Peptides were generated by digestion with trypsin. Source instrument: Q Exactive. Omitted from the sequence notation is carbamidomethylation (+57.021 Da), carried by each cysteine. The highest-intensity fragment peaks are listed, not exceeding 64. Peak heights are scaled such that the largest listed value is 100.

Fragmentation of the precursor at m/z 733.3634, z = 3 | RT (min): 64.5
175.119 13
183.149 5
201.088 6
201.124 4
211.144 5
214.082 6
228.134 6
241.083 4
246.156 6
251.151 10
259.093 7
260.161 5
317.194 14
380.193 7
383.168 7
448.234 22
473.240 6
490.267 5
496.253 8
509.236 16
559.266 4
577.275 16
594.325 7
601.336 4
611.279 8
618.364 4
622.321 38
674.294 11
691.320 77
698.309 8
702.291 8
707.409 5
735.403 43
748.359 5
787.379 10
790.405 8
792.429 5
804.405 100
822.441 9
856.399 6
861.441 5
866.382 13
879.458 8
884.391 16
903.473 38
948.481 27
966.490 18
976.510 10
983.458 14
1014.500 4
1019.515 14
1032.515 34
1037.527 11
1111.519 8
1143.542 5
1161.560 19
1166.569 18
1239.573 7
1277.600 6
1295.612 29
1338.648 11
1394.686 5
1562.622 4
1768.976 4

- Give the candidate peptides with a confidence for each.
  LHEELISGSAEEVLNEMAAR (confidence 0.99)

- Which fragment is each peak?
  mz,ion
175.119,y1
201.088,internal AE
201.124,internal IS
228.134,internal LN
241.083,internal EE-H2O
246.156,y2
251.151,b2
259.093,internal EE
317.194,y3
380.193,b3
448.234,y4
509.236,b4
559.266,y5-H2O
577.275,y5
594.325,a5
622.321,b5
674.294,y6-NH3
691.320,y6
707.409,a6
735.403,b6
787.379,y7-NH3
804.405,y7
822.441,b7
861.441,b8-H2O
879.458,b8
903.473,y8
948.481,b9-H2O
966.490,b9
1014.500,y9-H2O
1019.515,b10-H2O
1032.515,y9
1037.527,b10
1143.542,y10-H2O
1161.560,y10
1166.569,b11
1277.600,b12-H2O
1295.612,b12
1394.686,b13

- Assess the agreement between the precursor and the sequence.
  With a calculated m/z of 733.3634, the error comes to -0.1 ppm.